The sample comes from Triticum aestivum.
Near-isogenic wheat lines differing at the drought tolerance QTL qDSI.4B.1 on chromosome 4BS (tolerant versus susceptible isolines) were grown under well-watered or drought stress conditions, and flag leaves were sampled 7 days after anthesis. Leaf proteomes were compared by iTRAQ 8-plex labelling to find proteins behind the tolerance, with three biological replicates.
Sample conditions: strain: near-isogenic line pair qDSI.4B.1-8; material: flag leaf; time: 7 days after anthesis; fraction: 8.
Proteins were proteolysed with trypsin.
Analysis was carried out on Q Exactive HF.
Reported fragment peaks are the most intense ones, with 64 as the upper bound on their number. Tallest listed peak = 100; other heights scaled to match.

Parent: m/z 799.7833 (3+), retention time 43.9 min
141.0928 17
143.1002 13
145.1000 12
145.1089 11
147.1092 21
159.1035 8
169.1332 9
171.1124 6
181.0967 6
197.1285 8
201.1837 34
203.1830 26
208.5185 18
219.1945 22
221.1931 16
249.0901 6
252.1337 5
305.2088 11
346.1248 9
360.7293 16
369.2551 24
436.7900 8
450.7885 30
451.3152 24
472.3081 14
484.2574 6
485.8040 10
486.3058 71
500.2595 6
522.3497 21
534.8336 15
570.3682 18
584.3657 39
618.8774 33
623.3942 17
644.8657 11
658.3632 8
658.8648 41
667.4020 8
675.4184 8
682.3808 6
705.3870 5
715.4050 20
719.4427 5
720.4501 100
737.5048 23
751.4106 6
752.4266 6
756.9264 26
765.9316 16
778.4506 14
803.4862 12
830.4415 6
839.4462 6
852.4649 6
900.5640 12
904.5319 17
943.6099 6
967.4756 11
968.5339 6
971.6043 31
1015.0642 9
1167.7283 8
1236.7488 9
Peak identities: 169.1332 internal-PV-28, 197.1285 internal-PV, 249.0901 internal-TM[Oxidation], 305.2088 whole tag, 346.1248 internal-PVC[Methylthio], 360.7293 y4^2, 369.2551 b1^2, 450.7885 b2^2, 451.3152 y1, 486.3058 b3^2, 522.3497 y2, 534.8336 b4^2, 584.3657 b5^2, 623.3942 y3, 658.8648 b6^2, 715.4050 b7^2, 720.4501 y4, 737.5048 b1, 756.9264 b8-18^2, 765.9316 b8^2, 778.4506 precursor-64^3, 803.4862 y5-64, 830.4415 b9-18^2, 839.4462 b9^2, 900.5640 b2, 904.5319 y6-64, 943.6099 a3, 968.5339 y6, 971.6043 b3, 1167.7283 b5
Proposed peptides:
1) [iTRAQ8plex]-K[iTRAQ8plex]YAPVC[Methylthio]ITM[Oxidation]PTAK[iTRAQ8plex], 99%
Calculated mass: 2396.3398 Da
Error: -4.9 ppm
Share of listed intensity explained: 61%
Bonds covered: 12 of 12
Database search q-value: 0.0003